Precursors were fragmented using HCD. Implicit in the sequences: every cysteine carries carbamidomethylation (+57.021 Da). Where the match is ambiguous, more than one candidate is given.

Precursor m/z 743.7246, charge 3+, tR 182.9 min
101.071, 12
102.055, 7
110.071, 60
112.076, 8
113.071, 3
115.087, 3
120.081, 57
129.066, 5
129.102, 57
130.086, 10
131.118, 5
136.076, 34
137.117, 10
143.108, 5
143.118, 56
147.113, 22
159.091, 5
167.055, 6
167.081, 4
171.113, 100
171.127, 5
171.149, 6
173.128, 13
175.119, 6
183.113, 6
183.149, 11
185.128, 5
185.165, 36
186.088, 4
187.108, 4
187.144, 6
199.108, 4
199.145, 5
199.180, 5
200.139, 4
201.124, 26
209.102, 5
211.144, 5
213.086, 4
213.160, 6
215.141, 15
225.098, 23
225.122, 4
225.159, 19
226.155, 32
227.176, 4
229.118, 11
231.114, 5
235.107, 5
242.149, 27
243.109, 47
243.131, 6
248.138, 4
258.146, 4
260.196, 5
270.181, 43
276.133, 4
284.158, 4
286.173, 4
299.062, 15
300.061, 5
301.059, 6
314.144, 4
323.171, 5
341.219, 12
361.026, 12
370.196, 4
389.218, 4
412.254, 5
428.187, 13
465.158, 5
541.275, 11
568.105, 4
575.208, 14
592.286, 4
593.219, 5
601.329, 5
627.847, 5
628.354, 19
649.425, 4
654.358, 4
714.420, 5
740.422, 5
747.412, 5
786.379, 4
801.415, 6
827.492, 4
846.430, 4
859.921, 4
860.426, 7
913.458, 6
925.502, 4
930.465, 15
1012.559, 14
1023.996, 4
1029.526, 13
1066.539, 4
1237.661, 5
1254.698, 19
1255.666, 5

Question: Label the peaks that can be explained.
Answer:
ion	m/z
y2 +HS	243.109
y3 +A	314.144
y4 +N	428.187
y5 +L	541.275
y6 +L	654.358
y7 +F	801.415
y8 +E	930.465
y9 +V	1029.526
y11 +PK	1254.698
y11++	627.847
y14++ +SDD	786.379
y15++ +F	859.921
b2 +VA	171.113
b3 +V	270.181
y2-H2O	225.098
y8-NH3	913.458
y11-NH3	1237.661
a2	143.118
VI-CO internal	185.165
NA internal	186.088
LL-CO internal	199.180
VE-CO internal	201.124
AH internal	209.102
DP internal	213.086
VI internal	213.160
PK internal	226.155
LL internal	227.176
VE internal	229.118
FS internal	235.107
IQ internal	242.149
QF-CO internal	248.138
QF internal	276.133
VIQ internal	341.219
IQF internal	389.218
AVIQ internal	412.254
FSDD internal	465.158
PKVEF internal	601.329
PKVEFL internal	714.420
imm Q	101.071
imm E	102.055
imm H	110.071
imm F	120.081
y15++ 13C	860.426

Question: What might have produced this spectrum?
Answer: VAVIQFSDDPKVEFLLNAHS, high